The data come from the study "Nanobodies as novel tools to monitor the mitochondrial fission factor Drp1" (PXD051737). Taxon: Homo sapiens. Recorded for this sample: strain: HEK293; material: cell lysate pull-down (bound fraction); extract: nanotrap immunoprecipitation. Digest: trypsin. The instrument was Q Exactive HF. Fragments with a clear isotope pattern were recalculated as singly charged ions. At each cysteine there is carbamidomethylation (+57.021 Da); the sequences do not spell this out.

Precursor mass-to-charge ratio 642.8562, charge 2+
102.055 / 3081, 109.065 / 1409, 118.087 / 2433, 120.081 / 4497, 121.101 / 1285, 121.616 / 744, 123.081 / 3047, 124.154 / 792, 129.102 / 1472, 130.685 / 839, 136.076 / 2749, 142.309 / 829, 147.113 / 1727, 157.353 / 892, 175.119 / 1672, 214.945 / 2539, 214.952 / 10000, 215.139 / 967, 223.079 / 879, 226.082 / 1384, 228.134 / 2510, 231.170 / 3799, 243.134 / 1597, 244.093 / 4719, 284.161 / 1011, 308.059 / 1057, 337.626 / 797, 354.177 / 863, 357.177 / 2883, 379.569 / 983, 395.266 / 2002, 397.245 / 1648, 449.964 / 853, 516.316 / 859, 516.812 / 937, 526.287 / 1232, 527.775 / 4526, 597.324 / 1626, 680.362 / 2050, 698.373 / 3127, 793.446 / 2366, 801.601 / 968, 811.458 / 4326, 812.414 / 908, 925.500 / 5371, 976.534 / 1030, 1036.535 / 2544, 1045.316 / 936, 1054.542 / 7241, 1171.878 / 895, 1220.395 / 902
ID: [+26.0157]-EKLEATINELV (80%)
Precursor neutral mass: 1283.698 Da
Fragment ions:
* 102.055 = imm. E
* 118.087 = y1
* 231.170 = y2
* 284.161 = b2
* 357.177 = internal-INE
* 397.245 = b3
* 526.287 = b4
* 527.775 = b9^2+
* 597.324 = b5
* 680.362 = b6-18
* 698.373 = b6
* 793.446 = b7-18
* 811.458 = b7
* 925.500 = b8
* 1036.535 = b9-18
* 1054.542 = b9